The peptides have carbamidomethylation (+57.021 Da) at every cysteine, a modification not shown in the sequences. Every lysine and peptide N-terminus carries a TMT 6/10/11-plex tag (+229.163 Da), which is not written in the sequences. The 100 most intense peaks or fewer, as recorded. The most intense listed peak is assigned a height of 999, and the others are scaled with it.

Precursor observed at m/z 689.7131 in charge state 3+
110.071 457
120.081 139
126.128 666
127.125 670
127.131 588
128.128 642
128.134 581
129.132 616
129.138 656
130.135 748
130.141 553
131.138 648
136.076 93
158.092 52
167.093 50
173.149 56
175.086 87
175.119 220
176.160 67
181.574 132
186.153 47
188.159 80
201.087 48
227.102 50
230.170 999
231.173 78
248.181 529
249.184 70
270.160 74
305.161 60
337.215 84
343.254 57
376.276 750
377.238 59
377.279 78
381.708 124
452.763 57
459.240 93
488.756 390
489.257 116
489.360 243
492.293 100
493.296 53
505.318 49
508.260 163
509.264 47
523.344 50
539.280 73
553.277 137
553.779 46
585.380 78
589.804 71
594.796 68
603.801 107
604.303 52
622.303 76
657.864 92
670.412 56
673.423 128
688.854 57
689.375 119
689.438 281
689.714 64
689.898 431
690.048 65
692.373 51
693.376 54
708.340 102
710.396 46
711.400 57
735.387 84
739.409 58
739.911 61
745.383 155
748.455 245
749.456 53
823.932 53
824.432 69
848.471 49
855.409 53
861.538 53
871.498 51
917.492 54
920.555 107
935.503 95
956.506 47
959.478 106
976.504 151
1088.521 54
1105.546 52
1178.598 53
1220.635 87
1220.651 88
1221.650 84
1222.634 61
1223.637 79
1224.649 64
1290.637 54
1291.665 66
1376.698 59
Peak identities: 376.28 y1 +K; 489.36 y2 +I; 748.46 y4 +GW[Oxidation]; 861.54 y5 +I; 377.24 b1 +F; 381.71 b4 2+ +NRD; 976.50 b6 +VD; 488.76 b6 2+; 1105.55 b7 +E; 553.28 b7 2+; 603.80 b8 2+ +T; 1376.70 b10 +IG; 673.42 y3-H2O; 745.38 b4-NH3; 959.48 b6-NH3; 1088.52 b7-NH3; 594.80 b8-H2O 2+; 689.71 precursor 3+; 120.08 imm(F); 230.17 tag ion; 126.13 reporter; 127.13 reporter; 127.13 reporter; 128.13 reporter; 128.13 reporter; 129.13 reporter; 129.14 reporter; 130.14 reporter; 130.14 reporter; 131.14 reporter; 231.17 tag ion 13C; 377.28 y1 13C; 489.26 b6 2+ 13C; 553.78 b7 2+ 13C; 604.30 b8 2+ 13C; 690.05 precursor 3+ 13C; 749.46 y4 13C
Best candidate: FNRDVDETIGW[Oxidation]IK
Estimated probability: 90%
Could also be: nothing close
PTMs: oxidation on W11
Formula: C88[13C]8H149N21[15N]2O27
Precursor mass error: -1.3 ppm
Matched intensity: 65%
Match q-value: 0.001
Organism: Mus musculus
Neutral mass: 2066.117 Da
Order not fixed by the main ion series: N2-D4, V5-D6

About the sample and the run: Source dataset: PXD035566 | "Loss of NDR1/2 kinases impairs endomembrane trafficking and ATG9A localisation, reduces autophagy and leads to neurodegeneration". Sample species: Mus musculus. The sample: strain: C57BL/6J background; material: hippocampus; time: postnatal day 20; extract: total proteome (phospho-enrichment flow-through), high-pH reversed-phase fraction; tmt mix: 5 control and 5 Ndr1/2 double knockout hippocampi; fraction: high-pH fraction 4. The protease here was trypsin. Instrument: Orbitrap Eclipse, HCD.